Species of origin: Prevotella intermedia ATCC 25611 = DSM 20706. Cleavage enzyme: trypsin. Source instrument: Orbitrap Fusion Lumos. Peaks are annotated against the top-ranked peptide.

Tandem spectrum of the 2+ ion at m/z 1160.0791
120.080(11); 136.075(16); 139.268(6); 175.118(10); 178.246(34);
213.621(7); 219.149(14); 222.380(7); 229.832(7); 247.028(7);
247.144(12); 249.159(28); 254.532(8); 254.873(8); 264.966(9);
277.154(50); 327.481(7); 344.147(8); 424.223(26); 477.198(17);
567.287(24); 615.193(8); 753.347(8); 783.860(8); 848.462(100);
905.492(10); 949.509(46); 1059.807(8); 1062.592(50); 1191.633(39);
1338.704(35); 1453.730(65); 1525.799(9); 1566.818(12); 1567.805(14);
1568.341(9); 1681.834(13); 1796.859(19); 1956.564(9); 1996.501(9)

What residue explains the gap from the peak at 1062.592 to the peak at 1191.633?
The match is glutamate (E): gap 129.041, residue mass 129.043.

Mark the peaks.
[(120.080, "F immonium"), (136.075, "Y immonium"), (175.118, "y_1"), (219.149, "internal FV-CO"), (247.144, "internal FV"), (249.159, "a_2"), (277.154, "b_2"), (344.147, "internal DDI"), (424.223, "b_3"), (477.198, "internal FVDD"), (567.287, "y_5"), (753.347, "b_6"), (848.462, "y_8"), (949.509, "y_9"), (1062.592, "y_10"), (1191.633, "y_11"), (1338.704, "y_12"), (1453.730, "y_13"), (1566.818, "y_14"), (1681.834, "b_14"), (1796.859, "y_16")]

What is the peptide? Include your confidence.
IYFVDDIDFELTPLASAYAR (confidence 99%)